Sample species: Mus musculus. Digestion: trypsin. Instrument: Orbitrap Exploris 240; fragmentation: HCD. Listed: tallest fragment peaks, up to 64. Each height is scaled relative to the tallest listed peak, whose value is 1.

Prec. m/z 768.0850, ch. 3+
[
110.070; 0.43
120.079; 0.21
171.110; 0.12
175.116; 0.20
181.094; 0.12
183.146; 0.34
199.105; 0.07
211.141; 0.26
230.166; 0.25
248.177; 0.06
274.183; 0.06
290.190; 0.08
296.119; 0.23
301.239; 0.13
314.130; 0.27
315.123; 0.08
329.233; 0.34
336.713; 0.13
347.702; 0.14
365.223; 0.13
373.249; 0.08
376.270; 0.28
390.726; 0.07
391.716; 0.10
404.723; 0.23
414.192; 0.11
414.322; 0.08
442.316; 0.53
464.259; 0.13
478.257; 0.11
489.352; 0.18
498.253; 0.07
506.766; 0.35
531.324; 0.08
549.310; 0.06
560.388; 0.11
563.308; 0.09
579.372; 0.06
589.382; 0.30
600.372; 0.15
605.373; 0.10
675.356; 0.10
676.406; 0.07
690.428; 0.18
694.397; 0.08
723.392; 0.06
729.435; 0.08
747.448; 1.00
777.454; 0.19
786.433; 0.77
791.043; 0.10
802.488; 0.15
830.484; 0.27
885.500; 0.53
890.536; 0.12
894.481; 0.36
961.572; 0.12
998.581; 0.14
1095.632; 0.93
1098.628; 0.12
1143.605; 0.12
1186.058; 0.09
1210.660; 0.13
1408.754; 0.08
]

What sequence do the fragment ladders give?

The neutral mass is 2301.233 Da for the 3+ precursor at m/z 768.0850.

Start at 19.018 (water plus a proton) and follow the y series from the C-terminus:
y1 175.116: +156.098 = R
y2 274.183: +99.067 = V
y3 373.249: +99.066 = V
y5 600.372: +227.123 = maybe A + R, or L/I + N, or Q + V; order not shown
y? 786.433: +186.061 = maybe W, or A + D, or E + G; order not shown
y? 885.500: +99.067 = V
y? 998.581: +113.081 = L/I
y? 1095.632: +97.051 = P
y? 1210.660: +115.028 = D
y? 1408.754: +198.094 = maybe P + T; order not shown
Last y -> MH+ (whole peptide): 893.49 = a stretch that the mass alone does not identify

b-ion ladder, read starting at the N-terminus, from a single proton (1.007):
b1 329.233: +328.226 = V with the terminal +229.16
b2 442.316: +113.083 = L/I
b3 589.382: +147.066 = F
b4 690.428: +101.046 = T
b5 747.448: +57.020 = G
b6 894.481: +147.033 = M(+15.99)

These singly charged ions give only part of the sequence: [TMT6plex]-VLFTGM[Oxidation][gap 198.094]DPLV[gap 186.061][gap 227.123]VVR. Leu and Ile weigh the same, so both are written L.

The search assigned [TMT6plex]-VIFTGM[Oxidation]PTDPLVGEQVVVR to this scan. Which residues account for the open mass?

Gap 198.094 -> PT (198.100)
Gap 186.061 -> GE (186.064)
Gap 227.123 -> QV (227.127)
The whole peptide comes to 2301.261 Da, against 2301.233 measured.

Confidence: 99%
Identified fragments: b5 at 747.448, y10 at 1095.632, y7 at 786.433, b2 at 442.316, y8 at 885.500, b6 at 894.481, internal-PL-CO at 183.146, b1 at 329.233, b3 at 589.382, b6-CH4SO at 830.484, internal-PTD at 314.130, internal-PL at 211.141, whole tag at 230.166, internal-PTD-H2O at 296.119, imm. F at 120.079, y1 at 175.116, b4 at 690.428, y5 at 600.372, y9 at 998.581, a1 at 301.239, y11 at 1210.660, b9-CH4SO at 1143.605, internal-PT-CO at 171.110, internal-PT-H2O at 181.094, internal-VGEQ at 414.192, internal-GEQ at 315.123, y13 at 1408.754, a2 at 414.322, y3 at 373.249, b5-H2O at 729.435, internal-PT at 199.105, y2 at 274.183